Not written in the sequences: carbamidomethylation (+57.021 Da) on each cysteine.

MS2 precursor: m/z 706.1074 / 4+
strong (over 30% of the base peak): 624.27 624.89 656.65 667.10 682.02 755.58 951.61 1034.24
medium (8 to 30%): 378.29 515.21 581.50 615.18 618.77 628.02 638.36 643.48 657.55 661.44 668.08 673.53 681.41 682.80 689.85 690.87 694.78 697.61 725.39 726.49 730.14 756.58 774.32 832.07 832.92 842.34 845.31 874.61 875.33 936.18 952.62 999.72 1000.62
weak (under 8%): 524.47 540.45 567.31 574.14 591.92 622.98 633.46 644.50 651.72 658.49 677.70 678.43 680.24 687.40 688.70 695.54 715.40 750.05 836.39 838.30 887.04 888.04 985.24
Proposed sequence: AEKGEKT[Phospho]PPDTELHQEPVPADLVLK 95%
Modified residues: phosphorylation on T7 | Chemical formula: C121H198N31O44P | Calculated monoisotopic mass: 2820.3947 Da | Mass error: +2.1 ppm | Share of listed intensity explained: 47% | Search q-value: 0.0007 | Protein: FYVE and coiled-coil domain-containing protein 1 (Fyco1, Q8VDC1) | Measured neutral mass: 2820.400 Da | Stretches of unproven order: A1-K3, G4-E5, P8-D10, T11-E16, P17-V18, P19-K25
Peak assignments: y18(3+) (667.10); y9 (951.61); precursor-H3PO4(4+) (682.02); b17-H3PO4(3+) or b16(3+) (624.27); y7 (755.58); b18(2+) (1034.24); y22(3+) (832.07); y9 13C (952.62); y7 13C (756.58); y13(2+) or b13-H2O(2+) (730.14); y12(2+) or b12-H2O(2+) (673.53); y7(2+) (378.29); b16(2+) (936.18); b6 (643.48); b9-H2O (1000.62); y18(2+) (999.72); y15(2+) (845.31); b5 (515.21); b18-H3PO4(2+) (985.24); b16-H3PO4(2+) (887.04); b10(2+) (567.31); b6 13C (644.50); b12-H3PO4(2+) (633.46)

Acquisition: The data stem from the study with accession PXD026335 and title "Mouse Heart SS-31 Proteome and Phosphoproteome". The sample is from Mus musculus. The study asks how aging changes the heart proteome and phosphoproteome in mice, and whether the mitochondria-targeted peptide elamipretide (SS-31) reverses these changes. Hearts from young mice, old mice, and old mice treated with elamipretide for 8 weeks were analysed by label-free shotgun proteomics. Recorded for this sample: material: heart; extract: phosphopeptide enrichment (Fe-IMAC); method: LTQ Orbitrap Velos, CID ion trap MS/MS. The proteins were cleaved with trypsin. The fragments were produced by CID. Fragment m/z values are accurate only to about 0.5.